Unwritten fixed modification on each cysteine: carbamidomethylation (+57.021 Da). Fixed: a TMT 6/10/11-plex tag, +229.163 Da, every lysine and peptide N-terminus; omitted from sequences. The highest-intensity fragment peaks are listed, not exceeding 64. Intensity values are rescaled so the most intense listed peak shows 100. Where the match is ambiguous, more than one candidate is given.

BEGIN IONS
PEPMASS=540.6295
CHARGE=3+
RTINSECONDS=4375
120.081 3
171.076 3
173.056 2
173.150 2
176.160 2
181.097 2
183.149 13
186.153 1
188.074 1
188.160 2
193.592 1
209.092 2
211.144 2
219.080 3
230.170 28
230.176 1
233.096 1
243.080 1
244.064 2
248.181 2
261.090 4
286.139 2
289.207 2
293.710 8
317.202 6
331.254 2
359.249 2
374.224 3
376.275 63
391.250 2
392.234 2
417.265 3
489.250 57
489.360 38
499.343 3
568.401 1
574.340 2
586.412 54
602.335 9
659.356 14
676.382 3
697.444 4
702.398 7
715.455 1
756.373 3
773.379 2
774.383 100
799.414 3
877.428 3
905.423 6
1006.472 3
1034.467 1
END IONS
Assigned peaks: {"internal GD": 173.06, "internal PL-CO": 183.15, "internal PL": 211.14, "cleaved tag": 230.17, "internal ME-CO": 233.10, "internal ME-H2O": 243.08, "internal ME": 261.09, "internal GDL": 286.14, "a1": 289.21, "y3(2+)": 293.71, "b1": 317.20, "y1-NH3": 359.25, "b2": 374.22, "y1": 376.28, "b3": 489.25, "y2": 489.36, "y3-H2O": 568.40, "a4": 574.34, "y3": 586.41, "b4": 602.34, "b5": 659.36, "y4-H2O": 697.44, "y4": 715.46, "b6-H2O": 756.37, "b6": 774.38, "a7": 877.43, "b7": 905.42, "a8": 1006.47, "b8": 1034.47}
Proposed sequence: SGDLGDMEPLK
ID confidence: near certain, 99%
PTMs: only the fixed ones | Formula: C64[13C]8H120N14[15N]2O23S | Error: +1.5 ppm | Backbone bonds with an ion: 10 of 10 | Species: Homo sapiens | Observed mass: 1618.867 Da | Residues the ladder does not order: none

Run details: The sample derives from Homo sapiens. Conditions of this sample: run type: fraction series; material: cells; fraction: 3. Proteins were subjected to digestion with trypsin. MS/MS on Q Exactive HF, fragmentation by HCD.